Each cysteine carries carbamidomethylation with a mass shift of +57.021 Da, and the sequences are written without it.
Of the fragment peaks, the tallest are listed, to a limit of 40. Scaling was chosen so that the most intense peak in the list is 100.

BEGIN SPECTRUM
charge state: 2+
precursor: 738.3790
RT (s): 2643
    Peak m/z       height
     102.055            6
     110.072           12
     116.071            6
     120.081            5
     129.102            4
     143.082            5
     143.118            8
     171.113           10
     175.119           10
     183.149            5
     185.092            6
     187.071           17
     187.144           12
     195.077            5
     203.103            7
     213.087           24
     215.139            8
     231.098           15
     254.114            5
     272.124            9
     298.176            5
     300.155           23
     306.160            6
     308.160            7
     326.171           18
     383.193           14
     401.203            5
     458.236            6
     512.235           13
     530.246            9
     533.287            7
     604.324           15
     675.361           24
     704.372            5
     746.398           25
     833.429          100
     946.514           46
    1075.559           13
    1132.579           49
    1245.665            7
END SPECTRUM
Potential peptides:
1) ETIGEISAAAQVMR (prob. 99%)
PTMs: none
Molecular formula: C61H106N18O22S
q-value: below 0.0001
Taxon: Cupriavidus necator
Neutral mass: 1474.743 Da
Order not shown by the fragments: E1-T2, Q11-V12
Assignments: {"833.429": "y8", "1132.579": "y11", "946.514": "y9", "746.398": "y7", "675.361": "y6", "213.087": "b2-H2O", "300.155": "int IGE", "326.171": "b3-H2O", "187.071": "int GE", "604.324": "y5", "231.098": "b2", "383.193": "b4-H2O", "512.235": "b5-H2O", "1075.559": "y10", "187.144": "int TI-CO", "175.119": "y1", "171.113": "int IG", "530.246": "b5", "143.118": "int IG-CO", "215.139": "int TI", "1245.665": "y12", "533.287": "y4", "203.103": "a2", "306.160": "y2", "102.055": "a1", "401.203": "b4", "143.082": "int AA"}

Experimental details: Taxon: Cupriavidus necator H16. Conditions of this sample: strain: H16 (DSM 428); genome: GCA_000009285.2; material: whole cells; setting: chemostat steady state; medium: minimal medium, ammonium limitation (fructose carbon source); dilution rate: 0.20 per hour. The proteins underwent trypsin digestion. Tandem mass spectra were obtained on Q Exactive HF by means of HCD fragmentation.